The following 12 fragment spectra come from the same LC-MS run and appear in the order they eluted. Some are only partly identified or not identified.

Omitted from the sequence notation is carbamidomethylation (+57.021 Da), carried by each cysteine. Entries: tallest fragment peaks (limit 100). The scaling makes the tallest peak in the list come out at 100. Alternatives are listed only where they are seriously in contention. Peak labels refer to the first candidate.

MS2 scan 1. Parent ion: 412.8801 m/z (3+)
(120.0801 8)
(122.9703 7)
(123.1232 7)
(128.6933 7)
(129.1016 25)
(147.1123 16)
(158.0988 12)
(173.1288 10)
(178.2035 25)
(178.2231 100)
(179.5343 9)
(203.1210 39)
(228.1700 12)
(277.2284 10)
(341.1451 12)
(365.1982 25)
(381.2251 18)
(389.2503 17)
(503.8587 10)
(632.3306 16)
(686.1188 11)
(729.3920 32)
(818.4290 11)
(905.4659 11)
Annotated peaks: 147.1123 y1 +K, 632.3306 y5, 129.1016 b2(2+) +KK, 228.1700 y2-H2O
Possible sequences:
1. KKNSM[Oxidation]EEQVK (70%)
2. something else (30%)

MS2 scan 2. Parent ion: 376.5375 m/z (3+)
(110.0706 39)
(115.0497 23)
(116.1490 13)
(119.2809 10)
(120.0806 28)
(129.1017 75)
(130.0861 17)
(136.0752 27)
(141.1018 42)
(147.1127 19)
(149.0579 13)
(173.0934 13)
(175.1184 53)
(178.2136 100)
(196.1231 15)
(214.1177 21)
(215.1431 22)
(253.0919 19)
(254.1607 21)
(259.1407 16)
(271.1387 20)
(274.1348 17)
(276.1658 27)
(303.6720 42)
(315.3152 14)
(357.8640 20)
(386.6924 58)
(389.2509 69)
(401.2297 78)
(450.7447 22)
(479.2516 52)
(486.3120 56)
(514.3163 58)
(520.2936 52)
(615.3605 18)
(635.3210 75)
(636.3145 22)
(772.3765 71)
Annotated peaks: 175.1184 y1 +R, 276.1658 y2 +T, 389.2509 y3 +L, 520.2936 y4 +M, 635.3210 y5 +D, 772.3765 y6 +H, 386.6924 y6(2+), 259.1407 y2-NH3, 110.0706 immonium H
Possible sequences:
1. LK[GG]HDMLTR (98%)
Modified residues: a diglycine remnant of ubiquitin on K2; Formula: C47H82N16O14S; Theoretical neutral mass: 1126.5917 Da; Explained intensity: 34%; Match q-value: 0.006; Organism: Homo sapiens

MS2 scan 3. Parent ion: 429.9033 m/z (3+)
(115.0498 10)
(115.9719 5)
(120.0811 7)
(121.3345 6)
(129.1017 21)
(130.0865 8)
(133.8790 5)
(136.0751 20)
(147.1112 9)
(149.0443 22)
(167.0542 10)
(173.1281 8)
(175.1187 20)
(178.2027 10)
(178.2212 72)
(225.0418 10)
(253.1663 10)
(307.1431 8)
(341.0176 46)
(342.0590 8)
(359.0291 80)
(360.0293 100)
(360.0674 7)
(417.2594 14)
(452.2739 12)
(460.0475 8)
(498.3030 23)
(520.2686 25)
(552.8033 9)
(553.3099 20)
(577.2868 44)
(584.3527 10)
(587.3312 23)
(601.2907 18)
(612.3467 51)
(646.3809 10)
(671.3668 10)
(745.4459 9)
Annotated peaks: 175.1187 y1 +R, 417.2594 y2 +K[GG], 577.2868 y3 +C, 498.3030 b4, 612.3467 b5 +N, 253.1663 b2-NH3, 584.3527 a5
Possible sequences:
1. IRVENVCK[GG]R (95%)
Modified residues: a diglycine remnant of ubiquitin on K8; Formula: C52H94N20O16S; Theoretical neutral mass: 1286.6877 Da; Explained intensity: 22%; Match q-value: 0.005; Organism: Homo sapiens

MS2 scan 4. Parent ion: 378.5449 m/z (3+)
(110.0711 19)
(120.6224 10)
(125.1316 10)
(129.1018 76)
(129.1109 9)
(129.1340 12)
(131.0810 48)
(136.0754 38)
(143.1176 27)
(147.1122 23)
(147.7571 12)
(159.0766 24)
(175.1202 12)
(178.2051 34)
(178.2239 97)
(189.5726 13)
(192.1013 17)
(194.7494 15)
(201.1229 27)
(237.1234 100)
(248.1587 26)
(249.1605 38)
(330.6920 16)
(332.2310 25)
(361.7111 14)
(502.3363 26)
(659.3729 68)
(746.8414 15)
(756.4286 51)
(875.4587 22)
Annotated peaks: none made
Possible sequences: none found

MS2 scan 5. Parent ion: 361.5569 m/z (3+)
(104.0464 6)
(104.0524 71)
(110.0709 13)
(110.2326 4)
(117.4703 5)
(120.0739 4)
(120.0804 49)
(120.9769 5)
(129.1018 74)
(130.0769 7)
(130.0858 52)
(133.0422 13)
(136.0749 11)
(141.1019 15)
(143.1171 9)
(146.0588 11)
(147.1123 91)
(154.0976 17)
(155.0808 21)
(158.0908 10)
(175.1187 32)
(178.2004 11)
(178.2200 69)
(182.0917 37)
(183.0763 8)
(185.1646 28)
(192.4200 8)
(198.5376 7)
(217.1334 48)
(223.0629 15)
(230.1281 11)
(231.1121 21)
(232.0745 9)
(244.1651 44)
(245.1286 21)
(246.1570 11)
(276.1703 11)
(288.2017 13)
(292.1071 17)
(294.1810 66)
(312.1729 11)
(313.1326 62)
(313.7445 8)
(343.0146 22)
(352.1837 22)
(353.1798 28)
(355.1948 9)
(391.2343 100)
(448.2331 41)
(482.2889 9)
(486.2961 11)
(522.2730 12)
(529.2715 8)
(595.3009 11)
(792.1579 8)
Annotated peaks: none made
Possible sequences: no peptide assigned

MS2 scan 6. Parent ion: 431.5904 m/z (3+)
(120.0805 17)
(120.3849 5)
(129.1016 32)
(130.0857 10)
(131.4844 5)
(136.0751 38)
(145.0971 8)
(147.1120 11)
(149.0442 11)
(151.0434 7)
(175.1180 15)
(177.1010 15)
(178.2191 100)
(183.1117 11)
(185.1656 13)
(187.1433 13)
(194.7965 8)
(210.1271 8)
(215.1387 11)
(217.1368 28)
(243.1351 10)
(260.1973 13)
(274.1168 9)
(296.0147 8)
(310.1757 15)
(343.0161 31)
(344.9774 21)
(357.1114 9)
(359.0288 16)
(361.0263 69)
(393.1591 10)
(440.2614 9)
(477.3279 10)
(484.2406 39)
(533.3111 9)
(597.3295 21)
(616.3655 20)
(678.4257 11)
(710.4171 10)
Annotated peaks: 147.1120 y1 +K, 310.1757 y2 +Y, 484.2406 y4 +SS, 597.3295 y5 +I, 710.4171 y6 +I, 533.3111 y8(2+) +LK[GG], 129.1016 y1-H2O, 130.0857 y1-NH3, 210.1271 b2-H2O, 678.4257 b5-H2O, 440.2614 b7-NH3(2+), 136.0751 immonium Y
Possible sequences:
1. QVLK[GG]IISSYK (90%)
Modified residues: a diglycine remnant of ubiquitin on K4; Formula: C59H101N15O17; Theoretical neutral mass: 1291.7500 Da; Explained intensity: 30%; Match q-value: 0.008; Organism: Homo sapiens

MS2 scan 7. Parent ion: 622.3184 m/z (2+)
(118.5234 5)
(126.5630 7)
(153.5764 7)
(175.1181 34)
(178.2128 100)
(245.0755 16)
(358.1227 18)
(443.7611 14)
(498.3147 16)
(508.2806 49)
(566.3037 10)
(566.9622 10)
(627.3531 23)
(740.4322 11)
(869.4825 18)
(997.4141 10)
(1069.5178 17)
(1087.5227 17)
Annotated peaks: none made
Possible sequences: no peptide assigned

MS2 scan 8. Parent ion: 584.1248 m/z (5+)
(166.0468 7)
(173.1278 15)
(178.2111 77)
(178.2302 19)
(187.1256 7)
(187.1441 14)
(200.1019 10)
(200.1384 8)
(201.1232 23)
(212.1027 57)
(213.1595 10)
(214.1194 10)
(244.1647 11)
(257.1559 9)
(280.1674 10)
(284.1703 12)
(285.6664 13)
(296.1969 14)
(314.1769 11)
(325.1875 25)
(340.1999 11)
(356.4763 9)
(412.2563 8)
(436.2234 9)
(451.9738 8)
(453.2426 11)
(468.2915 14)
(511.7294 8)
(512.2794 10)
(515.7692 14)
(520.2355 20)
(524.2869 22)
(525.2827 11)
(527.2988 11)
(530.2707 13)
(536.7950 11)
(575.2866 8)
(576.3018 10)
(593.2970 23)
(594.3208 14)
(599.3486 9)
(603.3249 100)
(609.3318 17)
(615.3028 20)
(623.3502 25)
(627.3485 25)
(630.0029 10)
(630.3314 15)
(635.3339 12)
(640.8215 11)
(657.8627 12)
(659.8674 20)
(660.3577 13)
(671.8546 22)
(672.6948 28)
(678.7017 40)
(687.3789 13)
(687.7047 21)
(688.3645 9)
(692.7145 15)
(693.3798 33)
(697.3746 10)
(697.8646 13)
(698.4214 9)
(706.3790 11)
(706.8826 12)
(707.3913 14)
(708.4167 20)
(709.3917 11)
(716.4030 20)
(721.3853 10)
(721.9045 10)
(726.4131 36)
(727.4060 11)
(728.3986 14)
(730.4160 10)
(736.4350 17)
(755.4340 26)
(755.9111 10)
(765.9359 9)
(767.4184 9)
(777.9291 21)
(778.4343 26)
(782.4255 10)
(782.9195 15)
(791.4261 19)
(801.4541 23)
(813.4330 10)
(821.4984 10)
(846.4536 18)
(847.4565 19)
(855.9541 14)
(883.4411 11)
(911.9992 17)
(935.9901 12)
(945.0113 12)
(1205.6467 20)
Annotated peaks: none made
Possible sequences: unassigned

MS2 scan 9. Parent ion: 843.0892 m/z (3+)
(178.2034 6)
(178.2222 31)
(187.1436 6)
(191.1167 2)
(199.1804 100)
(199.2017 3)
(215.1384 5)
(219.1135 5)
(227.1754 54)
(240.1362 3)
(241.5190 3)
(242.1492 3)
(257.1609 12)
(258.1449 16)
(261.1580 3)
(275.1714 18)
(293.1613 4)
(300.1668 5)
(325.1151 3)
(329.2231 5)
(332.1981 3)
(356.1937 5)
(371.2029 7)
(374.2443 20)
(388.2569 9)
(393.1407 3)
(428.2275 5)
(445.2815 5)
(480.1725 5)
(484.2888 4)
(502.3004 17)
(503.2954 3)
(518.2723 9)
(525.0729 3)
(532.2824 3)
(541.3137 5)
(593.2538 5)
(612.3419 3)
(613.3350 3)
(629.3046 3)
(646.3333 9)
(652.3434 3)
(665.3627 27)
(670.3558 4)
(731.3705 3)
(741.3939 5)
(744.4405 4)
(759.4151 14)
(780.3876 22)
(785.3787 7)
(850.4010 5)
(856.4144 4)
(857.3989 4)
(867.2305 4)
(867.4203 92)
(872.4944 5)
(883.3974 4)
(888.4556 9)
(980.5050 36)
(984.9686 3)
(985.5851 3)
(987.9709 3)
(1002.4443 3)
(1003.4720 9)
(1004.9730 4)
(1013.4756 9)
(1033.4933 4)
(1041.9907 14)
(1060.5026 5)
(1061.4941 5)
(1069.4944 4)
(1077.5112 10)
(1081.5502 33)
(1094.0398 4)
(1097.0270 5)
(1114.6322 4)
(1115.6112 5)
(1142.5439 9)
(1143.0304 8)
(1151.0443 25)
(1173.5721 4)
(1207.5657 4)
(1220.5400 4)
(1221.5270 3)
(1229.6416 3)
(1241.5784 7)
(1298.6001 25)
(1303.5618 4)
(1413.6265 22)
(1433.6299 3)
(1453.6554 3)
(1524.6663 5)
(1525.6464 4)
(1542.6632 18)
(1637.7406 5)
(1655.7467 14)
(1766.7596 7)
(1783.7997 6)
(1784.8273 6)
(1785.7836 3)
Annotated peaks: none made
Possible sequences: no peptide assigned

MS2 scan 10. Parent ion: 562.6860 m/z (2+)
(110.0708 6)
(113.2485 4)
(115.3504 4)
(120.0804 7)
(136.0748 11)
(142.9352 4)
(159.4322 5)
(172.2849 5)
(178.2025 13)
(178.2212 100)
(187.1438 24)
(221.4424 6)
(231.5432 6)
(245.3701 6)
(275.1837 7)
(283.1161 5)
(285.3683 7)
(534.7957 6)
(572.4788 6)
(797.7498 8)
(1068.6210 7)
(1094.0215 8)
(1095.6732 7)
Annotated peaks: none made
Possible sequences: none found

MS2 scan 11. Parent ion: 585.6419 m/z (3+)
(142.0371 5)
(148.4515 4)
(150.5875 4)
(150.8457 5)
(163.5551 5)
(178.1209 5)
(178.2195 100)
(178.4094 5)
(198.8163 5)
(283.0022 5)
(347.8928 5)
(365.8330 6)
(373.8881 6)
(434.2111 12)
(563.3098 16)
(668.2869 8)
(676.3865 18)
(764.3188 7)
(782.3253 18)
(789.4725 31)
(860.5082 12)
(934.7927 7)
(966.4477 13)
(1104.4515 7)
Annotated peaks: none made
Possible sequences: unassigned

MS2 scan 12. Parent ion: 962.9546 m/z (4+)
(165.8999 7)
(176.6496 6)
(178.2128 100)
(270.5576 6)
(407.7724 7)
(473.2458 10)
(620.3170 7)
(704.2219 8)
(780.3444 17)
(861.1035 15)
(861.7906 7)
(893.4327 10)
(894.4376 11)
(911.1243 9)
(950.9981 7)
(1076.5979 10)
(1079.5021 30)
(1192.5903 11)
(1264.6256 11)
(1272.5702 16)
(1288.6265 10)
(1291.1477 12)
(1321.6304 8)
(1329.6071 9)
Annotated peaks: none made
Possible sequences: none found

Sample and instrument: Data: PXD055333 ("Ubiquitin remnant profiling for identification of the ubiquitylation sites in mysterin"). This sample is of Homo sapiens origin. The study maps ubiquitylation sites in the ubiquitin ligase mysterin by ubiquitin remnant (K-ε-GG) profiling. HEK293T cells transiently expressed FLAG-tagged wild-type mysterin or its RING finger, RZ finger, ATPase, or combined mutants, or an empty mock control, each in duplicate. Conditions of this sample: strain: HEK293T; material: cells; genotype: mysterin RZ finger mutant (H4509A) overexpression; extract: K-ε-GG ubiquitin remnant peptide enrichment. Digestion protease: trypsin. Recorded with HCD fragmentation (instrument: Orbitrap Fusion Lumos).